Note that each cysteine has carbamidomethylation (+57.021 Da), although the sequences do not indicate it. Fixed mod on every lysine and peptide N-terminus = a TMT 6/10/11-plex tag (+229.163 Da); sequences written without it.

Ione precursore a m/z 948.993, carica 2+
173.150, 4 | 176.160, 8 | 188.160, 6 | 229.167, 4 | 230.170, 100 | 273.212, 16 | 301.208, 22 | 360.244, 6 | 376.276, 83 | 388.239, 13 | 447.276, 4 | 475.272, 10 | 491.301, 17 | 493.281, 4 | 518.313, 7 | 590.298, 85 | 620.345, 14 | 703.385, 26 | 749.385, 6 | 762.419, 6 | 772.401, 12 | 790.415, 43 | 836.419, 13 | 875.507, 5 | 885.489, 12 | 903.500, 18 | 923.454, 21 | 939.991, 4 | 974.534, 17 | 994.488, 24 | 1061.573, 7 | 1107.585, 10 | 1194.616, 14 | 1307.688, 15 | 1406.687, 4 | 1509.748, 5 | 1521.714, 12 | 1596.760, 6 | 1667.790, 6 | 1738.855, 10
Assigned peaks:
- 376.276: y1
- 491.301: y2
- 620.345: y3
- 749.385: y4
- 836.419: y5
- 923.454: y6
- 994.488: y7
- 1107.585: y8
- 1194.616: y9
- 1307.688: y10
- 1509.748: y12
- 301.208: b1
- 388.239: b2
- 475.272: b3
- 590.298: b4
- 703.385: b5
- 790.415: b6
- 903.500: b7
- 974.534: b8
- 1061.573: b9
- 1406.687: b12
- 1521.714: b13
- 772.401: b6-H2O
- 885.489: b7-H2O
- 273.212: a1
- 360.244: a2
- 447.276: a3
- 762.419: a6
- 875.507: a7
- 939.991: parent-H2O^2
- 230.170: cleaved tag
Peptide call: ASSDLSIASSEEDK
Estimated probability: 0.99
Modifications: only the fixed ones
Molecular formula: C73[13C]8H135N17[15N]2O32
Share of listed intensity explained: 92%
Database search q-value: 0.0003
Source protein: STE20-like serine/threonine-protein kinase (SLK, Q9H2G2)
Organism: Homo sapiens
Measured neutral mass: 1895.971 Da
Order not shown by the fragments: none

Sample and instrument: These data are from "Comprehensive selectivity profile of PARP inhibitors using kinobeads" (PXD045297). The analysed material came from Homo sapiens. The sample: material: lysate mix of HEK293, K-562, HepG2 cells and placenta; method: kinobeads pull-down, TMT labelled. Digestion of the proteins employed trypsin.